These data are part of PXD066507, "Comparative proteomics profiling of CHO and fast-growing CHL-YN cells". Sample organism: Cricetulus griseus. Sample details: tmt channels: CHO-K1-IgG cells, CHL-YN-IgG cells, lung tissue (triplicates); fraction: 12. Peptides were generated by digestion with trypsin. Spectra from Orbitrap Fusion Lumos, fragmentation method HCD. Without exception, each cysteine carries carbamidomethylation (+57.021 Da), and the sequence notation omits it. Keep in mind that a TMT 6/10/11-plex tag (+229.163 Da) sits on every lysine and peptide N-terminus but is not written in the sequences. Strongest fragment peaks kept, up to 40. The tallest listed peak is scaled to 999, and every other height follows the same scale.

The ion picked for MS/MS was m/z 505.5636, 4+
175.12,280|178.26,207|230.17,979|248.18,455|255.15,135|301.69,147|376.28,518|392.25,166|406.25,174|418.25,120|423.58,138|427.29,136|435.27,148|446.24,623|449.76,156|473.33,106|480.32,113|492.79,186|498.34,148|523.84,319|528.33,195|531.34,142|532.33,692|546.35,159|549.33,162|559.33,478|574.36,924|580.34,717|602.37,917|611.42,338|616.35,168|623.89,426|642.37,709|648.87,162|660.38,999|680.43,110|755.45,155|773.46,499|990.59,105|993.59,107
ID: SEITLVTSKPEK (99%)
Modified residues: only the fixed ones; Formula: C82[13C]12H162N17[15N]3O27; Precursor error: +1.0 ppm; Cleavages seen: 9 of 11
Ion assignments:
- 230.17: cleaved tag
- 301.69: y3 2+
- 376.28: y1
- 418.25: a2
- 446.24: b2
- 480.32: y4 2+
- 523.84: y5 2+
- 528.33: internal TSK-H2O
- 531.34: a3
- 546.35: internal TSK
- 559.33: b3
- 574.36: y6 2+
- 602.37: y3
- 623.89: y7 2+
- 642.37: b4-H2O
- 660.38: b4
- 680.43: y8 2+
- 755.45: b5-H2O
- 773.46: b5